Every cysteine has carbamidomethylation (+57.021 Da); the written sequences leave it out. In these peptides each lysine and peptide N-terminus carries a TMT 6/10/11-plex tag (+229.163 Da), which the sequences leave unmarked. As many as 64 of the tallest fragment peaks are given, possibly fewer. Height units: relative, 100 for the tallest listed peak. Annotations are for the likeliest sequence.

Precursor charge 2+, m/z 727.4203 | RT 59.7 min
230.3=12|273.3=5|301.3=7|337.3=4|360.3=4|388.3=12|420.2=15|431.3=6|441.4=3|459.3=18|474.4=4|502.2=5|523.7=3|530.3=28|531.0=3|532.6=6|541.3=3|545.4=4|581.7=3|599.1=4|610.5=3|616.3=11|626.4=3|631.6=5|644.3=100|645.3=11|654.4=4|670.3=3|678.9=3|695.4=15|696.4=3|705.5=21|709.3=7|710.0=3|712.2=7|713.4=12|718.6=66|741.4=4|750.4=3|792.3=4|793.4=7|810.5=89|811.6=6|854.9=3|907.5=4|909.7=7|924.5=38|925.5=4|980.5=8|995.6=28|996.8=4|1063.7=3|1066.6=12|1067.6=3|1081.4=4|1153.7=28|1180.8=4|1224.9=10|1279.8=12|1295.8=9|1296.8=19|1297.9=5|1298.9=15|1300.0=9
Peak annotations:
y4	474.4
y5	545.4
y7	713.4
y8	810.5
y9	924.5
y10	995.6
y11	1066.6
y12	1153.7
b1	301.3
b2	388.3
b3	459.3
b4	530.3
b5	644.3
b6	741.4
b8	909.7
b9	980.5
b10	1081.4
b11	1180.8
b12	1279.8
y7-H2O	695.4
y9-NH3	907.5
b3-H2O	441.4
b5-H2O	626.4
b10-H2O	1063.7
a1	273.3
a2	360.3
a3	431.3
y6 or a5	616.3
precursor-H2O²⁺	718.6
b5+i	645.3
y8+i	811.6
y9+i	925.5
y11+i	1067.6
Candidates, best first:
1. ASAANPPAATVVR (99%)
PTMs: only the fixed ones | Chemical formula: C60[13C]4H109N18[15N]O19 | Calculated mass: 1452.8252 Da | Precursor mass error: +0.6 ppm | Source protein: Uncharacterized protein (PAPYR_5221, A0ABQ8UI81) | Position in protein: 494-506 | Organism: Paratrimastix pyriformis | Measured neutral mass: 1452.826 Da | Order not shown by the fragments: P7-A8

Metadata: organism=Paratrimastix pyriformis. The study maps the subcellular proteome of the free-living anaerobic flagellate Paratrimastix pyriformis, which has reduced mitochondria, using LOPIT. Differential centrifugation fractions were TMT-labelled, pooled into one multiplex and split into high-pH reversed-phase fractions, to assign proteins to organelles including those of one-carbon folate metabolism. Conditions of this sample: material: cells; tmt channels: differential centrifugation subcellular fractions (LOPIT). Enzyme: trypsin. The instrument in this experiment was Orbitrap Fusion; ions were fragmented by CID. Low-resolution MS/MS; allow 0.5 m/z on fragment masses.